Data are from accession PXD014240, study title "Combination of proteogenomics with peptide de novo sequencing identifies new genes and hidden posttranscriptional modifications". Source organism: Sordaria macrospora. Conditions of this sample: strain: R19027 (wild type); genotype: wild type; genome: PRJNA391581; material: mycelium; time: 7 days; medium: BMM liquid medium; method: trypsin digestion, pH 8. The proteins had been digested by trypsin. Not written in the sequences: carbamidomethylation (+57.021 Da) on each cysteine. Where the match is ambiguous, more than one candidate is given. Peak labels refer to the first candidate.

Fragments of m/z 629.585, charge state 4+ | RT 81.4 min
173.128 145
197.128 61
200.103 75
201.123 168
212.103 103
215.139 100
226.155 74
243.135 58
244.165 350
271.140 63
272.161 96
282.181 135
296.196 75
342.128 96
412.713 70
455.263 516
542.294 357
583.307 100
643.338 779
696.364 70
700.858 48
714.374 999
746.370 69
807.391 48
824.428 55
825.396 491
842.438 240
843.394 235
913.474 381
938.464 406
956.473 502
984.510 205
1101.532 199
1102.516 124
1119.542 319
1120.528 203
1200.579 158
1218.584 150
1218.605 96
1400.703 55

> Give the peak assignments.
{"internal LS-CO": 173.128, "internal AQ": 200.103, "internal LS": 201.123, "internal PN": 212.103, "a2": 215.139, "y2-H2O": 226.155, "b2": 243.135, "y2": 244.165, "internal AAQ": 271.140, "internal SLA": 272.161, "internal PED": 342.128, "y8-H2O++": 412.713, "y4": 455.263, "y5": 542.294, "y6": 643.338, "y7-H2O": 696.364, "b12-H2O++": 700.858, "y7": 714.374, "y8-H2O": 824.428, "y8": 842.438, "b7": 843.394, "y9": 913.474, "b8-H2O": 938.464, "b8": 956.473, "y10": 984.510, "b9-H2O": 1101.532, "b9-NH3": 1102.516, "b9": 1119.542, "b10": 1218.605, "b12-H2O": 1400.703}

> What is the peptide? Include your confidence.
ELMKPEDIYVLSLAAQATSPNPK
Estimated probability: 99%

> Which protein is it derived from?
Methylthioribulose-1-phosphate dehydratase (MDE1, A0A8S8ZZ09), residues 76 to 98.

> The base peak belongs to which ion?
Peak at m/z 714.374, assigned y7: the last 7 residues (ATSPNPK), charge 1+.

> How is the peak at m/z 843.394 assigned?
That's b7 at m/z 843.394, in other words the first 7 residues (ELMKPED), charge 1+.

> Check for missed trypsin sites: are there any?
No missed cleavages.